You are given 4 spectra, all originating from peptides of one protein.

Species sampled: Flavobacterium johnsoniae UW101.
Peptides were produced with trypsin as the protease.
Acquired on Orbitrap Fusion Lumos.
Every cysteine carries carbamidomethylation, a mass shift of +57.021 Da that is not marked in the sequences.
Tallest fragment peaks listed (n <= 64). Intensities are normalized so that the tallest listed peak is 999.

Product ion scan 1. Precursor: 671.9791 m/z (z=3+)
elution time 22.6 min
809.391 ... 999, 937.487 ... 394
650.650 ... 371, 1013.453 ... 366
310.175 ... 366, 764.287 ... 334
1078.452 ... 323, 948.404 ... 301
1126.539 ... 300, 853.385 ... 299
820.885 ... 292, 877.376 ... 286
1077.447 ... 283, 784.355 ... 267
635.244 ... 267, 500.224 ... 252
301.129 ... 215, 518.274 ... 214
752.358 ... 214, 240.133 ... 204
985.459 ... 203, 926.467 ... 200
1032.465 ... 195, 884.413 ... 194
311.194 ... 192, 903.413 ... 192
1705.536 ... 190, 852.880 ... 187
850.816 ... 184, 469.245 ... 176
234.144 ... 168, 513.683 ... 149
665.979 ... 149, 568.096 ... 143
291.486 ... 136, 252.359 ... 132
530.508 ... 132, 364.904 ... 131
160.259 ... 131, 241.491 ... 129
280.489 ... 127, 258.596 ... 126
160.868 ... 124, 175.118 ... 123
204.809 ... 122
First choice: SERM[Oxidation]DEIAEKGYAAHYK
Conf.: confident
Next best: none
Peak assignments: y7 (809.391); y8 (937.487); p-CH4SO³⁺ (650.650); b9-CH4SO (1013.453); y2 (310.175); b6 (764.287); b9+i (1078.452); b8 (948.404); b15²⁺+i (853.385); b7 (877.376); b9 (1077.447); b14²⁺ (784.355); b5 (635.244); internal-HY (301.129); y4 (518.274); b8-CH4SO (884.413); b15²⁺ (852.880); y8²⁺ (469.245); p-H2O³⁺ (665.979)

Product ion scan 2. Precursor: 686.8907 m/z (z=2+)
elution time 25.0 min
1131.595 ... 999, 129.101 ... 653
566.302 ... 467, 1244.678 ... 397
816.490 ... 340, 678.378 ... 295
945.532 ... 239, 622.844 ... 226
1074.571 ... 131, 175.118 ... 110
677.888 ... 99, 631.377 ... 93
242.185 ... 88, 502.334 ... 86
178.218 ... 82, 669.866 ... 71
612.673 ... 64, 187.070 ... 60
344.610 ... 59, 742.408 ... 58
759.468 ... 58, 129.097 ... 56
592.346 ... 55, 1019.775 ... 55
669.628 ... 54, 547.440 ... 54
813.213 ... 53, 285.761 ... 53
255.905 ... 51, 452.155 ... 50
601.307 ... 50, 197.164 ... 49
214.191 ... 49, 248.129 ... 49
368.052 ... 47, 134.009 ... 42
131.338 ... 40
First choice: KIGEEGKELLTR
Conf.: confident
Next best: none
Peak assignments: y10 (1131.595); y10²⁺ (566.302); y11 (1244.678); y7 (816.490); p-NH3²⁺ (678.378); y8 (945.532); y11²⁺ (622.844); y9 (1074.571); y1 (175.118); p-H2O²⁺ (677.888); y5 (631.377); b2 (242.185); y4 (502.334); internal-GE (187.070); b7 (742.408); y6 (759.468); a2 (214.191)

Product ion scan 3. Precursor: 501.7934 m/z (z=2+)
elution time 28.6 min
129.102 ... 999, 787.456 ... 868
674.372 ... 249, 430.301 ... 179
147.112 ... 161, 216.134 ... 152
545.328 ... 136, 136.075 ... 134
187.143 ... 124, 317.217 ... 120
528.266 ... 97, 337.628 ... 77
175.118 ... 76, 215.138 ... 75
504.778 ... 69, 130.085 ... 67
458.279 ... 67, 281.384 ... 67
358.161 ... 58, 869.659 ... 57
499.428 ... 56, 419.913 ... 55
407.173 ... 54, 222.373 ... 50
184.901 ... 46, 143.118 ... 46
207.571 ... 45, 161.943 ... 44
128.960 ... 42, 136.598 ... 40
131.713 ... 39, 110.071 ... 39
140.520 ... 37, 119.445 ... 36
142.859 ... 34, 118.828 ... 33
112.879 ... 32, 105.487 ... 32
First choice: SKLEDLGLK
Conf.: confident
Next best: none
Peak assignments: y1-H2O (129.102); y7 (787.456); y6 (674.372); y4 (430.301); y1 (147.112); b2 (216.134); y5 (545.328); y3 (317.217); y1-NH3 (130.085); y8²⁺ (458.279); internal-LED (358.161)

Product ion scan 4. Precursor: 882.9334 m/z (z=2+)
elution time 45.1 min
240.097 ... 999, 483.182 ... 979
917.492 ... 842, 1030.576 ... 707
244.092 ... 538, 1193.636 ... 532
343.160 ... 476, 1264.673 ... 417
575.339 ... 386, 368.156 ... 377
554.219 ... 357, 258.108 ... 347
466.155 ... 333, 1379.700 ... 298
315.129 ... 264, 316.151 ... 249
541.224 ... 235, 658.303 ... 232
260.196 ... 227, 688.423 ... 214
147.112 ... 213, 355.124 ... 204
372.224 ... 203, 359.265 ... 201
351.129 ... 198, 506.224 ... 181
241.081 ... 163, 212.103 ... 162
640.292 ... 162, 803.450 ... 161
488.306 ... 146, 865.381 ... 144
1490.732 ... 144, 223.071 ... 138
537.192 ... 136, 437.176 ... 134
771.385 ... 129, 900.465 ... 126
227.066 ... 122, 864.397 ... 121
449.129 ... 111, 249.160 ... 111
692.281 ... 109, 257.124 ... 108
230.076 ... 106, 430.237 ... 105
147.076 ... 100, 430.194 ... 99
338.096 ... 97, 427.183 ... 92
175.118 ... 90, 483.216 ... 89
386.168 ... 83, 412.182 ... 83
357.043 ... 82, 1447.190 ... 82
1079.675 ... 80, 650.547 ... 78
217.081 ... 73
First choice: EQQDAYINDISEVIK
Conf.: confident
Next best: none
Peak assignments: b2-H2O (240.097); b4-H2O (483.182); y8 (917.492); y9 (1030.576); internal-QD (244.092); y10 (1193.636); internal-IND (343.160); y11 (1264.673); y5 (575.339); b3-H2O (368.156); b5-H2O (554.219); b2 (258.108); y12 (1379.700); internal-QDA (315.129); internal-DIS (316.151); y2 (260.196); y6 (688.423); y1 (147.112); y3 (359.265); internal-YIND (506.224); b2-NH3 (241.081); y7 (803.450); y4 (488.306); y13-NH3 (1490.732); y8-NH3 (900.465); internal-QQ (257.124); internal-ND (230.076); internal-NDIS (430.194); b3 (386.168); internal-SE (217.081)

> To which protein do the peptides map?
(P)ppGpp synthetase I, SpoT/RelA (Fjoh_2223, A5FHR5).

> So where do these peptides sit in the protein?
SKLEDLGLK (194-202), EQQDAYINDISEVIK (221-235), SERMDEIAEKGYAAHYK (343-359), KIGEEGKELLTR (496-507).

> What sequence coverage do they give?
53 of its 740 residues (7%).